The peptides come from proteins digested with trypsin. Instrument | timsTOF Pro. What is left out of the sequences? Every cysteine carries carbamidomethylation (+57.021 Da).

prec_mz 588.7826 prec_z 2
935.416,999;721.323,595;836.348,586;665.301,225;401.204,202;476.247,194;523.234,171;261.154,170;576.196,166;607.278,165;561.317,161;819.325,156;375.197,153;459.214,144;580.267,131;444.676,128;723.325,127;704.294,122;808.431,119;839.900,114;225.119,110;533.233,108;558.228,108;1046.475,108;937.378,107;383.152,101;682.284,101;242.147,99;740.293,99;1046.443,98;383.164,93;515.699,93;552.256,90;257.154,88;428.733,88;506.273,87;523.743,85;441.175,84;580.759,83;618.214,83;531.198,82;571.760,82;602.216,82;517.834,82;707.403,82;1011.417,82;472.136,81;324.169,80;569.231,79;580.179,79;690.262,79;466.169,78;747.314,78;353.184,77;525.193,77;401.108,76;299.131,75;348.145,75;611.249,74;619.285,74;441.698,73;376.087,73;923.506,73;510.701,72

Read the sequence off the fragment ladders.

The precursor has m/z 588.7826 and charge 2+, which gives a neutral mass of 1175.551 Da.

Reading the y ions from the C-terminus, with water plus a proton (19.018) as the start:
y2 261.154: +242.136 = a gap (could be E + L/I, or K + N, in either order)
y3 375.197: +114.043 = N
y4 476.247: +101.050 = T
y5 607.278: +131.031 = M
y? 721.323: +114.045 = a mass that would fit N, or G + G
y? 836.348: +115.025 = D
y? 935.416: +99.068 = V
Whole peptide (MH+) minus the last y ion: 241.14 = a gap (could be L/I + Q, in either order)

That gives [241.14]VD[114.045]MTN[242.136]; these steps do not settle the rest.

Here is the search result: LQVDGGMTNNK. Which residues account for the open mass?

241.14: LQ, 241.143 by calculation
114.045: GG, 114.043 by calculation
242.136: NK, 242.138 by calculation
Its calculated mass is 1175.560 Da, and the precursor gives 1175.551.

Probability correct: 99%
Explained peaks: b2-17 225.119, b2 242.147, y2 261.154, y3 375.197, y4-17 459.214, y4 476.247, y10-18(2+) 523.234, precursor-17(2+) 580.267, y5 607.278, y7-17 704.294, y7 721.323, y8-17 819.325, y8 836.348, y9 935.416, y10-17 1046.443